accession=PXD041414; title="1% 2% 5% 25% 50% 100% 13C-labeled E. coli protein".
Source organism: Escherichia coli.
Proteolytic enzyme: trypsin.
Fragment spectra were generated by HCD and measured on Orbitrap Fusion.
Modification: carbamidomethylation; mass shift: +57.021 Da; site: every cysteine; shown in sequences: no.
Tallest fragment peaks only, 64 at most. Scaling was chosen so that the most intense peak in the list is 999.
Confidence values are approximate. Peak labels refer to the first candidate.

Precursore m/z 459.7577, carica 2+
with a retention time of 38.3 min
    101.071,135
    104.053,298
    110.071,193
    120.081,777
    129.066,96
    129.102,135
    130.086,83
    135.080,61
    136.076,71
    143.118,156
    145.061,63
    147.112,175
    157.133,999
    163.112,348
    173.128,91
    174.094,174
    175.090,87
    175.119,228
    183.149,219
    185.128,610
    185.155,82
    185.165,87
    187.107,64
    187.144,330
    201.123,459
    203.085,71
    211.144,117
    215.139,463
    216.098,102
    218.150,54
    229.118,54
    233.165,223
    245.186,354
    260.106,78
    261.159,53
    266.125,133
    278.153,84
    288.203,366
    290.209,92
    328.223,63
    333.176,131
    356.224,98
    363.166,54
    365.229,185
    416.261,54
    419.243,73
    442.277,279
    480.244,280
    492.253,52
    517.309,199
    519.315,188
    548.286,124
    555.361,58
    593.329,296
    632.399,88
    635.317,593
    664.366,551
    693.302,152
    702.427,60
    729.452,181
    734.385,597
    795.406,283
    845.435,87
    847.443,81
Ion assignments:
y1	175.12
y2	288.20
y3	419.24
y4	548.29
y5	635.32
y6	734.39
b2	185.13
a2	157.13
imm(M)	104.05
Peptide candidates:
#1 ALVSEMLR (prob. 99%)
Modifications: none; Monoisotopic mass: 917.5004 Da; Mass error: +0.4 ppm; Matched intensity: 30%; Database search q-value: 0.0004; Source protein: Gamma-glutamyl phosphate reductase (proA, Q8X7N4); Location: 182-189; Organism: Escherichia coli; Order not fixed by the main ion series: A1-L2